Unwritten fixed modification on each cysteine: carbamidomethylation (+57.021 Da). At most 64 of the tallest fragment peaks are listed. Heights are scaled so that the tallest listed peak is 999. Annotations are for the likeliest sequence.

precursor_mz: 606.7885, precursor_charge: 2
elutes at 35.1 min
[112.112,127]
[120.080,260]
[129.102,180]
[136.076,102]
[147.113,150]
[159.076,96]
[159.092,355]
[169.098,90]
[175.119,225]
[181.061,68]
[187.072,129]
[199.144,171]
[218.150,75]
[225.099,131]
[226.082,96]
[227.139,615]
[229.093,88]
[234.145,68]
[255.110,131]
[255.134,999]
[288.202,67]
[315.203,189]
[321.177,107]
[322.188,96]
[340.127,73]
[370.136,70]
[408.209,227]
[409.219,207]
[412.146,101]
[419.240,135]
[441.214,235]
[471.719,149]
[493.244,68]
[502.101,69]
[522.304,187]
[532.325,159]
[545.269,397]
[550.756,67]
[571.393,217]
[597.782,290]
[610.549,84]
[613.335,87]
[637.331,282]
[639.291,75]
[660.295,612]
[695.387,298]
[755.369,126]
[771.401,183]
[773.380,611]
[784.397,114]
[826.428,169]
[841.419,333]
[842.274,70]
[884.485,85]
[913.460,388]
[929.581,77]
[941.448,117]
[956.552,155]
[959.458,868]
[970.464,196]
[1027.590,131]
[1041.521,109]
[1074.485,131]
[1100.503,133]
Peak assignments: 175.119 y1 +R; 322.188 y2 +F; 409.219 y3 +S; 522.304 y4 +I; 637.331 y5 +D; 784.397 y6 +F; 841.419 y7 +G; 970.464 y8 +E; 225.099 b2-H2O; 226.082 b2-NH3; 412.146 b4-NH3; 597.782 prec-H2O++; 120.080 F immonium
Proposed peptide: QNEGFDISFR, probability 99%
Mods: none
Calculated monoisotopic mass: 1211.5571 Da
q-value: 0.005
Protein match: UDP-N-acetylglucosamine 2-epimerase (Fjoh_1039, A5FL47)
Order not shown by the fragments: Q1-N2

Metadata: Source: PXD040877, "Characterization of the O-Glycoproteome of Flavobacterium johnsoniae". The sample was prepared from Flavobacterium johnsoniae UW101. Sample details: strain: UW101; extract: SDS-PAGE gel bands, trypsin digest. For digestion, trypsin was used. Which instrument? Orbitrap Fusion Lumos.